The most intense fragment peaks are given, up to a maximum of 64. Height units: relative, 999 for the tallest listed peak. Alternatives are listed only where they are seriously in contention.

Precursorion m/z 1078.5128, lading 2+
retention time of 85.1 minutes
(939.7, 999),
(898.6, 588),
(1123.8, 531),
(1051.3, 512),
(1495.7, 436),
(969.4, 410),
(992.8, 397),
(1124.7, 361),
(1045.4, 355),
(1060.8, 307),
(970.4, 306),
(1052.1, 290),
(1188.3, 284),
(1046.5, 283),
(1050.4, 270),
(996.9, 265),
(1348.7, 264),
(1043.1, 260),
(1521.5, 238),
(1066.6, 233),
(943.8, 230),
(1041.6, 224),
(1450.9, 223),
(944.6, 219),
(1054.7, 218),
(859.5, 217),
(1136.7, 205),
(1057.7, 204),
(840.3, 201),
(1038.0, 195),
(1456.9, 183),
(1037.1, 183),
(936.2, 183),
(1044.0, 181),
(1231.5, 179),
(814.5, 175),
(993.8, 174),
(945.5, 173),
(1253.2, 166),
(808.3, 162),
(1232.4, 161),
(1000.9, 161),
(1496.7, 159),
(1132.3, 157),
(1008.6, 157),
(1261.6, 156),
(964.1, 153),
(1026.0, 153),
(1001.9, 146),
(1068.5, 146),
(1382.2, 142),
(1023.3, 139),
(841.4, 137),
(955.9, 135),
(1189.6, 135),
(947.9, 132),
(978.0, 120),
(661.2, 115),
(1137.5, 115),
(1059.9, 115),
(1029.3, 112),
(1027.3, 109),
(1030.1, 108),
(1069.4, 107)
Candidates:
  YDPDGIFSSEWSDQVLGIK (prob. 90%)
PTMs: none
Chemical formula: C98H142N22O33
Monoisotopic mass: 2155.0110 Da
Mass error: +0.0 ppm
Bonds covered: 6 of 18
Stretches of unproven order: Y1-D2, P3-I6, S9-E10, S12-K19
Interpreted peaks: 859.5 [y8], 1045.4 [y9], 1261.6 [y11], 1348.7 [y12], 1495.7 [y13], 939.7 [y17^2], 661.2 [b6], 808.3 [b7], 1046.5 [y9+i], 1496.7 [y13+i]

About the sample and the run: Digestion protease: trypsin. Fragmentation | CID. Fragments were measured at unit resolution, so match them within 0.5 m/z.